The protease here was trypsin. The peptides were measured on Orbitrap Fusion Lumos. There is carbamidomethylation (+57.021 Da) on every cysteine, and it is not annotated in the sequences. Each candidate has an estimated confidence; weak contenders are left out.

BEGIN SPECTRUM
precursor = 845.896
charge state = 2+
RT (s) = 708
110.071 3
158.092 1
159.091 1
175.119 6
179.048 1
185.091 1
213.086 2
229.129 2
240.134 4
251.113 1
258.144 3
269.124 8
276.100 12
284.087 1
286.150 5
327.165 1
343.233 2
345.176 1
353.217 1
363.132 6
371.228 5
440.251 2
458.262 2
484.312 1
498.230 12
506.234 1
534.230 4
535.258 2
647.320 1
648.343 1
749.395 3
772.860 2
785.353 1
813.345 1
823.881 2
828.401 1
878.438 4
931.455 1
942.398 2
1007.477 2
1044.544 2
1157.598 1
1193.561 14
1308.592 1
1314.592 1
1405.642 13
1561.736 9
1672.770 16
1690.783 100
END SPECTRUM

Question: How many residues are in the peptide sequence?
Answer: Residues: 14.

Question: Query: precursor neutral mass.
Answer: Applying (m/z − 1.00728) × 2 yields 1689.777 Da.

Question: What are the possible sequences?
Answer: ERPDWEETLSAMAR
Estimated confidence: 99%

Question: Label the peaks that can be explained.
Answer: 1690.783 [prec], 1193.561 [y10], 1405.642 [y12], 498.230 [b4], 1561.736 [y13], 269.124 [b2-NH3], 175.119 [y1], 286.150 [b2], 878.438 [y8], 749.395 [y7], 772.860 [y13-NH3²⁺], 1007.477 [y9], 229.129 [y2-NH3], 535.258 [y5], 942.398 [b7], 159.091 [Imm-W], 1314.592 [b11], 785.353 [a6], 1308.592 [y11], 648.343 [y6], 813.345 [b6], 158.092 [y1-NH3]

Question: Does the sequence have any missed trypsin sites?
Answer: No site was missed.

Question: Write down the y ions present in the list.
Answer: y1, y5, y6, y7, y8, y9, y10, y11, y12 and y13.

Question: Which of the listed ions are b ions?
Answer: b2, b4, b6, b7 and b11.